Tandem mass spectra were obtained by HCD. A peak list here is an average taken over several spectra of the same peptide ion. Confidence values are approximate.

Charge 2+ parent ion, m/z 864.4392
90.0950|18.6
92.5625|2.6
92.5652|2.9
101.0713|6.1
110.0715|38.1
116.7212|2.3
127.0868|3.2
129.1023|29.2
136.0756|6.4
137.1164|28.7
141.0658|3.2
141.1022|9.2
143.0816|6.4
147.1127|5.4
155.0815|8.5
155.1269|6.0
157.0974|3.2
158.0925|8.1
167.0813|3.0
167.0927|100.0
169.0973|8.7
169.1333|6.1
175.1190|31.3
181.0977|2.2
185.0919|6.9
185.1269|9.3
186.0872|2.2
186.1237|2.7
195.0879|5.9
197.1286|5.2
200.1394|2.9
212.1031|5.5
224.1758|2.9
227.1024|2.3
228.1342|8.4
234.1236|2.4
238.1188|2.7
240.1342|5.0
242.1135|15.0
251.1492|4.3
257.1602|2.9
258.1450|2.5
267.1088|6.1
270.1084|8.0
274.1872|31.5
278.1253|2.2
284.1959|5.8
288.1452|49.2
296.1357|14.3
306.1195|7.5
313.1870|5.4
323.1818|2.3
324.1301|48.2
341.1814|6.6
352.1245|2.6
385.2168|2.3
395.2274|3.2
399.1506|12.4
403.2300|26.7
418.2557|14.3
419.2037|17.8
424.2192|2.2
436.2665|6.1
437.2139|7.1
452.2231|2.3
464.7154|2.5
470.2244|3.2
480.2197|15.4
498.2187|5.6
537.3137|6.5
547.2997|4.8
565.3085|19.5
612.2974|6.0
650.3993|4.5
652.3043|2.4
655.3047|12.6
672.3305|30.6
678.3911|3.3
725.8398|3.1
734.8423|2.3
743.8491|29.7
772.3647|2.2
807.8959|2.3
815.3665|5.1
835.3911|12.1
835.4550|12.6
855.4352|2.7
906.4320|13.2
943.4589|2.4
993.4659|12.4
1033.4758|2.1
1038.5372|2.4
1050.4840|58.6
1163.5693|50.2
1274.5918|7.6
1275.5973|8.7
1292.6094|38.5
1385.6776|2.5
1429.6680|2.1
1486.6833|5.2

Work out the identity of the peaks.
mz,ion
175.1190,y1 +R
274.1872,y2 +V
403.2300,y3 +E
672.3305,y6 +PGD
835.3911,y7 +Y
906.4320,y8 +A
993.4659,y9 +S
1050.4840,y10 +G
1163.5693,y11 +I
1292.6094,y12 +E
1486.6833,y13 +H(+57.02)
743.8491,y13(2+)
807.8959,y14(2+) +K
436.2665,b3 +IKH(+57.02)
565.3085,b4 +E
678.3911,b5 +I
158.0925,y1-17
257.1602,y2-17
385.2168,y3-18
655.3047,y6-17
1274.5918,y12-18
734.8423,y13-18(2+)
224.1758,b2-18
418.2557,b3-18
547.2997,b4-18
1038.5372,b9-18
537.3137,a4
650.3993,a5
855.4352,prec-18(2+)
127.0868,internal PG-28
155.0815,internal PG
240.1342,internal IGS-18
258.1450,internal IGS
270.1084,internal PGD
296.1357,internal H(+57.02)E-28
306.1195,internal H(+57.02)E-18
323.1818,internal KH(+57.02)
324.1301,internal H(+57.02)E
399.1506,internal PGDE
419.2037,internal H(+57.02)EI-18
437.2139,internal H(+57.02)EI
452.2231,internal KH(+57.02)E
498.2187,internal PGDEV
110.0715,imm(H)
136.0756,imm(Y)
1275.5973,y12-18+i

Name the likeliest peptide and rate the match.
IKH(+57.02)EIGSAYPGDEVR
Probability correct: 98%
Could also be: none

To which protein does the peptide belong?
Cell shape-determining protein MreB (mreB, P0A9X4), residues 218 to 232.

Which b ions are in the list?
b3, b4 and b5.